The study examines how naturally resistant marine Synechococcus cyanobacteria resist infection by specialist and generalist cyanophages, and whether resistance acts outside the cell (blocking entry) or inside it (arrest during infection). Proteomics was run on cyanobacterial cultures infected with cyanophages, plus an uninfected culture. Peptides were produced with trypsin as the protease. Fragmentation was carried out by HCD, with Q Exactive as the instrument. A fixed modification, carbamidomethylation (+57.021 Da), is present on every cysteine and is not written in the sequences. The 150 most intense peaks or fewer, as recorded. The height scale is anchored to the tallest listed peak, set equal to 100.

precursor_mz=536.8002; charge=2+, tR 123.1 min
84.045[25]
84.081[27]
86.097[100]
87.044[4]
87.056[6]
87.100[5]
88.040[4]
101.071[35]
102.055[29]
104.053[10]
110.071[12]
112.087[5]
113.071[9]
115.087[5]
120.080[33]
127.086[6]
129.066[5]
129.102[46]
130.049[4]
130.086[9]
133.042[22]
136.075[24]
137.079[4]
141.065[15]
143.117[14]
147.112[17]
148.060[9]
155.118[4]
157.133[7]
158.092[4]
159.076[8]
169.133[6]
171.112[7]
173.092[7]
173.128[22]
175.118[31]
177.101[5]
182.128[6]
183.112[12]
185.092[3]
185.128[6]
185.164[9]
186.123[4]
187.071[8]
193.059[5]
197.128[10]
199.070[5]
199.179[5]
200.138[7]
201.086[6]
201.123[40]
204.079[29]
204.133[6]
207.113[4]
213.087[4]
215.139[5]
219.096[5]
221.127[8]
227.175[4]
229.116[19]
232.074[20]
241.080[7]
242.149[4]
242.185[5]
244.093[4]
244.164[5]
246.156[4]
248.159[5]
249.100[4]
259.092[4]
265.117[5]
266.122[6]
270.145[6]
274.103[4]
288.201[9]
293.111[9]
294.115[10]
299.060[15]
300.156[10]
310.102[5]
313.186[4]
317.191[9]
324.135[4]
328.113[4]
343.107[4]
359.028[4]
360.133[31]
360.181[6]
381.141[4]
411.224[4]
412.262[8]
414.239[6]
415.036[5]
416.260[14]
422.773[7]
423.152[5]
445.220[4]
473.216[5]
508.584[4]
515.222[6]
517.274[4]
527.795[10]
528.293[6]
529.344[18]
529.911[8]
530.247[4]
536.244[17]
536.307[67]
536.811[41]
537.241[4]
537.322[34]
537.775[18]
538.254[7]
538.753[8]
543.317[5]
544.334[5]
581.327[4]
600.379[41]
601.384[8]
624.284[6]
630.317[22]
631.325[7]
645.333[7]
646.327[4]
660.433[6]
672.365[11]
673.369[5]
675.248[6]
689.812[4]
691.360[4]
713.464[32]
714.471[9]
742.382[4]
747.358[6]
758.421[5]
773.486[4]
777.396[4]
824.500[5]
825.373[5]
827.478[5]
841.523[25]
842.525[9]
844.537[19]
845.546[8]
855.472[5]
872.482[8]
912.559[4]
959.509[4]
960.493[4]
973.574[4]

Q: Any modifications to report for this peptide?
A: No, nothing to report.

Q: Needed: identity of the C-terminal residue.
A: The residue is arginine (R).

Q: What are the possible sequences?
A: {"CAQLALVAAR": 0.99}

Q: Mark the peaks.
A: 84.045 (imm. Q-17); 86.097 (imm. L/I); 87.100 (imm. L/I 13C); 101.071 (imm. Q); 112.087 (imm. R-17); 133.042 (a1); 158.092 (y1-17); 175.118 (y1); 204.079 (a2); 232.074 (b2); 242.149 (VAA internal); 246.156 (y2); 313.186 (AQL internal); 317.191 (y3); 343.107 (b3-17); 360.133 (b3); 416.260 (y4); 445.220 (a4); 473.216 (b4); 527.795 (parent-18^2+); 528.293 (parent-18^2+ 13C); 529.344 (y5); 600.379 (y6); 601.384 (y6 13C); 713.464 (y7); 714.471 (y7 13C); 824.500 (y8-17); 841.523 (y8); 842.525 (y8 13C); 912.559 (y9)

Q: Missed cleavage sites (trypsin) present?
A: No.

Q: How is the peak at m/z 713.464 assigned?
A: Ion y7 is the peak at m/z 713.464: the last 7 residues (LALVAAR), charge 1+.

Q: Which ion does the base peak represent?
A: m/z 86.097 is due to imm. L/I, that is, the immonium ion of leucine or isoleucine.

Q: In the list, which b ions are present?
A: b2, b3 and b4.